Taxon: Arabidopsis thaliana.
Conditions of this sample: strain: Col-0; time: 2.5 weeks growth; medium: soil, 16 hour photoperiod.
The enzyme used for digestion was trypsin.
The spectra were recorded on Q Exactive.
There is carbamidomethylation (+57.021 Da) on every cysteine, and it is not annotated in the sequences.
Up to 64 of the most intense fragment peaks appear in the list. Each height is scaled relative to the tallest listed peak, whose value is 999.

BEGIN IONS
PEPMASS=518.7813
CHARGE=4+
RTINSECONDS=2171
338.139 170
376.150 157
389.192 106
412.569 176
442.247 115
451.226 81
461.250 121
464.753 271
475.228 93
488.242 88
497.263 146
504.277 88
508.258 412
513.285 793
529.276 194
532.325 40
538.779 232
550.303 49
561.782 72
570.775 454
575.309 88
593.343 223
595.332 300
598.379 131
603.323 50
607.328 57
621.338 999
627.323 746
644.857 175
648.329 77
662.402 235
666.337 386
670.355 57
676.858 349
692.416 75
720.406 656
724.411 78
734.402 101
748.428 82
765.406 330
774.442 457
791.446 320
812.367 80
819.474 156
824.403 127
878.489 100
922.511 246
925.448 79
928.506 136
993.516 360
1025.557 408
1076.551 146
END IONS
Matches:
- AHELGLVVLM(+15.99)DIVHSHASK (0.99)
PTMs: oxidation on M10; Bonds covered: 12 of 18; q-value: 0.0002; Order not fixed by the main ion series: A1-L4, H16-K19
Matched peaks: y4 = 442.247 | y5 = 529.276 | y6 = 666.337 | y7 = 765.406 | y8 = 878.489 | y9 = 993.516 | y9^2 = 497.263 | y10^2 = 570.775 | y11^2 = 627.323 | y12^2 = 676.858 | b4 = 451.226 | b5 = 508.258 | b6 = 621.338 | b7 = 720.406 | b8 = 819.474 | y6-H2O = 648.329 | y10-CH4SO = 1076.551 | y10-CH4SO^2 = 538.779 | y10-H2O^2 = 561.782 | y12-CH4SO^2 = 644.857 | b6-H2O = 603.323 | a6 = 593.343 | a7 = 692.416 | int. VLM(+15.99)D = 475.228